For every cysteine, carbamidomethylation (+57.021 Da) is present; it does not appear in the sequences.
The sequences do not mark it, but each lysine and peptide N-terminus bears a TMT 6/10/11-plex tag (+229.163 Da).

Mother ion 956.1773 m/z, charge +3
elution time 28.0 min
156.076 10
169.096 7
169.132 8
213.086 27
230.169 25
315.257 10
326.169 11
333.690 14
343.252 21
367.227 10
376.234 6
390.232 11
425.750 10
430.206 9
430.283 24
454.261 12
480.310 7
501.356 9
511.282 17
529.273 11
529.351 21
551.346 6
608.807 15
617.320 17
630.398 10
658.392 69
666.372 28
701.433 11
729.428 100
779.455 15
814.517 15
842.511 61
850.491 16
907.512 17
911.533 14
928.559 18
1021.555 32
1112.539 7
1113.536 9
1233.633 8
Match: HIADLAGNPDLVLPVPAFNVINGGSH
Confidence: very likely, 90%
Other candidates: n/a
Modifications: only the fixed ones
Elemental formula: C127[13C]4H205N34[15N]O37
Precursor error: -8.3 ppm
Share of listed intensity explained: 42%
Backbone bonds with an ion: 11 of 25
Observed mass: 2865.510 Da
Fragment assignments: 156.076 -> y1; 1112.539 -> y11; 367.227 -> b1; 480.310 -> b2; 551.346 -> b3; 666.372 -> b4; 333.690 -> b4^2+; 779.455 -> b5; 390.232 -> b5^2+; 850.491 -> b6; 425.750 -> b6^2+; 907.512 -> b7; 454.261 -> b7^2+; 1021.555 -> b8; 511.282 -> b8^2+; 1233.633 -> b10; 617.320 -> b10^2+; 608.807 -> b10-17^2+; 326.169 -> int PDL; 430.206 -> int PAFN; 529.273 -> int PAFNV; 230.169 -> intact tag; 1113.536 -> y11 13C

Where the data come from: Proteolysis was carried out with trypsin. Spectra were acquired by HCD fragmentation.